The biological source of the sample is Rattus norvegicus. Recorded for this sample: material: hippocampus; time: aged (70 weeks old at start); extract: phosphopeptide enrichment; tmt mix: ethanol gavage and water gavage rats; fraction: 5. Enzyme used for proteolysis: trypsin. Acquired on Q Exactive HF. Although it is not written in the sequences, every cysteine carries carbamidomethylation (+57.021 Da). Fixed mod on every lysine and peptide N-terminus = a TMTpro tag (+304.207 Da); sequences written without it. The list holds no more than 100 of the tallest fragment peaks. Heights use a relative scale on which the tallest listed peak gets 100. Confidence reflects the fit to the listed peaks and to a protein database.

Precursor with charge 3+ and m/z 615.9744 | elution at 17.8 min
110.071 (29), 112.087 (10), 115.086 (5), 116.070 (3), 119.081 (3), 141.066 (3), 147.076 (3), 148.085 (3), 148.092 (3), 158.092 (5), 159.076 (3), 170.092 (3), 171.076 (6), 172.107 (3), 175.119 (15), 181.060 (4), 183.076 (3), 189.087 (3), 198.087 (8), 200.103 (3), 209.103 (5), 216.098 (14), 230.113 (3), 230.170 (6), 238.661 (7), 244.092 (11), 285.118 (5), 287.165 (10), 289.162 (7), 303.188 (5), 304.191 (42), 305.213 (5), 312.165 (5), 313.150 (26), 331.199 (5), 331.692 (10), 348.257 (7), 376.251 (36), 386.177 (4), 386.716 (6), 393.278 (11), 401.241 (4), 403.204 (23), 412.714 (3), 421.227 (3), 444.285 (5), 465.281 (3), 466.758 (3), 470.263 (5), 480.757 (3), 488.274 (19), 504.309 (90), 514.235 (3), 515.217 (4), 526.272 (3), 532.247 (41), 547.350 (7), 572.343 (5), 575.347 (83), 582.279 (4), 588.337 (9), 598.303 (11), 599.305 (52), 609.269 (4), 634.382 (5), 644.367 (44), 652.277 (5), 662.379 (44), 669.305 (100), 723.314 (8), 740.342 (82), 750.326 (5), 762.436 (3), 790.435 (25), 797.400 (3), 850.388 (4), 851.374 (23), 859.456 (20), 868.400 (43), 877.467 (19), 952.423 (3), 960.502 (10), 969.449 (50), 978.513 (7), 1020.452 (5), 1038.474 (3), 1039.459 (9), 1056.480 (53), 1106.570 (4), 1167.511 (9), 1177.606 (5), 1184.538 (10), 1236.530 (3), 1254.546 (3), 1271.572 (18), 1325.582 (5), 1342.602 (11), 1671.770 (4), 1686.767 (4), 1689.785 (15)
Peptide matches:
1. AQASQSTQAHENNR (0.99)
Modified residues: only the fixed ones
Molecular formula: C67[13C]7H121N25[15N]2O28
Precursor mass error: -2.0 ppm
Intensity explained: 75%
Bonds covered: 13 of 13
Order not fixed by the main ion series: none
Identified fragments: 110.071 Imm-H | 112.087 Imm-R-NH3 | 141.066 int AS-H2O | 158.092 y_1-NH3 | 159.076 int AS | 171.076 int ST-H2O | 172.107 int QA-CO | 175.119 y_1 | 189.087 int ST | 198.087 int SQ-H2O | 200.103 int QA | 209.103 int AH | 216.098 int SQ | 230.113 int TQ | 244.092 int EN | 289.162 y_2 | 305.213 whole tag | 348.257 a_1 | 376.251 b_1 | 386.177 y_3-NH3 | 403.204 y_3 | 504.309 b_2 | 514.235 y_4-H2O | 515.217 y_4-NH3 | 532.247 y_4 | 547.350 a_3 | 575.347 b_3 | 634.382 a_4 | 644.367 b_4-H2O | 652.277 y_5-NH3 | 662.379 b_4 | 669.305 y_5 | 723.314 y_6-NH3 | 740.342 y_6 | 762.436 a_5 | 790.435 b_5 | 850.388 y_7-H2O | 851.374 y_7-NH3 | 859.456 b_6-H2O | 868.400 y_7 | 877.467 b_6 | 952.423 y_8-NH3 | 960.502 b_7-H2O | 969.449 y_8 | 978.513 b_7 | 1038.474 y_9-H2O | 1039.459 y_9-NH3 | 1056.480 y_9 | 1106.570 b_8 | 1167.511 y_10-NH3 | 1177.606 b_9 | 1184.538 y_10 | 1254.546 y_11-NH3 | 1271.572 y_11 | 1325.582 y_12-NH3 | 1342.602 y_12